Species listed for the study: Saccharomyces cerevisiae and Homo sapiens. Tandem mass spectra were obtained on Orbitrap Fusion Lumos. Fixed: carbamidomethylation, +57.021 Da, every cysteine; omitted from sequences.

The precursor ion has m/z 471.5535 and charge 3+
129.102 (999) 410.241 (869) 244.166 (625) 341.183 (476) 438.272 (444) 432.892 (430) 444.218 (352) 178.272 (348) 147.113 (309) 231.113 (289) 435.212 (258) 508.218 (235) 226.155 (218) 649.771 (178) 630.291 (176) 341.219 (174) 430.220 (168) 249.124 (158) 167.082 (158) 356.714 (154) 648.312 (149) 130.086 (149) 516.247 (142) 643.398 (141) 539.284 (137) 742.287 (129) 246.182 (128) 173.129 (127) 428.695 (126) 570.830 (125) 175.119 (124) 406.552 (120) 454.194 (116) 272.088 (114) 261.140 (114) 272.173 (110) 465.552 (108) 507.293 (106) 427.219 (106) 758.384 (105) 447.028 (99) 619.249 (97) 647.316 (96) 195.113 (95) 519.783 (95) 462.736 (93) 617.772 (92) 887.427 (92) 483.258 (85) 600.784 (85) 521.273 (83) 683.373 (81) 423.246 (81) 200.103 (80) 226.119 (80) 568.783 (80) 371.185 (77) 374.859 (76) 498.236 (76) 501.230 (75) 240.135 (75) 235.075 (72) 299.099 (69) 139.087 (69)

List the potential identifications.
EFKENKEPS[+79.9663]PK 99%

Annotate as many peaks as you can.
y1-H2O (129.102), y1-NH3 (130.086), y1 (147.113), y2-H2O (226.155), y2 (244.166), a2 (249.124), y4-H3PO4 (410.241), b7-H2O 2+ (444.218), precursor-H2O 3+ (465.552), int(ENKE) (501.230), y4 (508.218), b4-H2O (516.247), y9-H3PO4 2+ (519.783), y5-H3PO4 (539.284), y5-H2O (619.249), b5-H2O (630.291), b6-H2O (758.384), b7-H2O (887.427)